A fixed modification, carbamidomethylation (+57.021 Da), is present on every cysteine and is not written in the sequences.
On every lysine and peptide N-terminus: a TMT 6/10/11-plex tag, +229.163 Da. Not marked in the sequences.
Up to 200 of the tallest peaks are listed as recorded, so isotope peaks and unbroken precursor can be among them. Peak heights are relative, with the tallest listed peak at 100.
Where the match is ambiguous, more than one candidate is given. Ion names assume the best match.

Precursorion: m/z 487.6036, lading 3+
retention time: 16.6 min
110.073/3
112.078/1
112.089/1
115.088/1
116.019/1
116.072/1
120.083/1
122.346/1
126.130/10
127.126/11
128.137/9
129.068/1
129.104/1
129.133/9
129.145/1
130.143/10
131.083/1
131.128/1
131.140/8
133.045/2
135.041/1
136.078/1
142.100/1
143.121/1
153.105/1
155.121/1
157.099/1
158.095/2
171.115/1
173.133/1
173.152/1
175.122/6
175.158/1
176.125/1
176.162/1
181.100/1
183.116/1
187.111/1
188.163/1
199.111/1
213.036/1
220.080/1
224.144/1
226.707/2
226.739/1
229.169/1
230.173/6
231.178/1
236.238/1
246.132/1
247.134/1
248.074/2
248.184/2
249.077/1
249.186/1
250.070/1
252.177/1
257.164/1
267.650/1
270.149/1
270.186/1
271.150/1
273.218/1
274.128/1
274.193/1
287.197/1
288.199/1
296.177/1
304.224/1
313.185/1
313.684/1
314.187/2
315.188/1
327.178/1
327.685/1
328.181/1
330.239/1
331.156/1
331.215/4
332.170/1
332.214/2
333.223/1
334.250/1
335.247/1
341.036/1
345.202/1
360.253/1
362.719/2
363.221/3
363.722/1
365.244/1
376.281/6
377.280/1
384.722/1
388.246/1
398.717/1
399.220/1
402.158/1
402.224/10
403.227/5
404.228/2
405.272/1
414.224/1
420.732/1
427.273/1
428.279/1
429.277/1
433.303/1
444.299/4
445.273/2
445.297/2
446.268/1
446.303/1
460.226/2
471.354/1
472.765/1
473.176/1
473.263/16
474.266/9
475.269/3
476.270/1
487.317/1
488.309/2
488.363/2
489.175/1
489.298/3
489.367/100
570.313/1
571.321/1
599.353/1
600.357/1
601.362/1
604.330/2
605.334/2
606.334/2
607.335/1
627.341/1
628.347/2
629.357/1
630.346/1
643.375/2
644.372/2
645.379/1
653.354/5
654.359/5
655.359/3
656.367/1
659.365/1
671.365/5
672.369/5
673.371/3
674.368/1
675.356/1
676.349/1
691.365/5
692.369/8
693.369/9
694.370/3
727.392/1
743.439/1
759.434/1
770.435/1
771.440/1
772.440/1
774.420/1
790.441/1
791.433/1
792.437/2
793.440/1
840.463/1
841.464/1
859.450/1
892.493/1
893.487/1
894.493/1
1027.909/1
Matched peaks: 112.089 imm(R-NH3), 126.130 tag reporter, 127.126 tag reporter, 128.137 tag reporter, 129.133 tag reporter, 129.145 tag reporter, 130.143 tag reporter, 131.140 tag reporter, 133.045 imm(C(cam)), 158.095 y1-NH3, 175.122 y1, 176.125 y1 13C, 230.173 intact tag, 231.178 intact tag 13C, 257.164 y2-NH3, 270.149 internal APT, 270.186 internal LGV, 274.193 y2, 287.197 b1, 314.187 y3-NH3, 315.188 y3-NH3 13C, 331.215 y3, 332.214 y3 13C, 333.223 y3 13C2, 402.224 b2, 403.227 b2 13C, 404.228 b2 13C2, 427.273 y4-NH3, 428.279 y4-NH3 13C, 444.299 y4, 445.297 y4 13C, 446.303 y4 13C2, 460.226 internal VSCL, 473.263 b3, 474.266 b3 13C, 475.269 b3 13C2, 476.270 b3 13C3, 570.313 b4, 571.321 b4 13C, 604.330 y5, 643.375 a5, 653.354 b5-H2O, 671.365 b5, 691.365 y6, 770.435 b6, 790.441 y7
Potential peptides:
#1 GDAPTVSCLGVR [99%]
PTMs: only the fixed ones
Formula: C58[13C]4H106N17[15N]O20S
Error: +16.0 ppm
Explained intensity: 41%
Backbone bonds with an ion: 11 of 11
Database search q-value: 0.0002
Precursor neutral mass: 1459.789 Da
Order not fixed by the main ion series: none

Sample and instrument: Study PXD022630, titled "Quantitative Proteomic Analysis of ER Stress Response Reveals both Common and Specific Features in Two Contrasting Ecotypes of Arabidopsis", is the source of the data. Species: Arabidopsis thaliana. Recorded for this sample: material: whole seedlings. The digestion used trypsin. The peptide ions were fragmented by HCD; the mass spectrometer was Q Exactive.